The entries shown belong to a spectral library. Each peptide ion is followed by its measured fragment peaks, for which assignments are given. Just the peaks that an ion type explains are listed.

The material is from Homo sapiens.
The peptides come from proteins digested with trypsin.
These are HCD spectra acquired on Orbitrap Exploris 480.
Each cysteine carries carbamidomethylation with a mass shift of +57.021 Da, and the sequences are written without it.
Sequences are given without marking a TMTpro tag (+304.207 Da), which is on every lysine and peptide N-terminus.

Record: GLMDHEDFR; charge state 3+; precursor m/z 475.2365
<pre>
110.071|862 imm(H),
112.087|101 imm(R-NH3),
120.081|217 imm(F),
158.092|217 y1-NH3,
175.119|1000 y1,
253.093|60 DH internal,
305.160|64 y2-NH3,
305.214|76 tag ion,
322.187|808 y2,
352.161|73 y5^2,
362.236|253 b1,
382.135|82 DHE internal,
437.214|77 y3,
447.325|133 a2,
566.256|154 y4,
606.360|56 b3,
703.315|168 y5,
721.387|197 b4,
818.341|75 y6,
949.383|57 y7
</pre>
Certainty: very high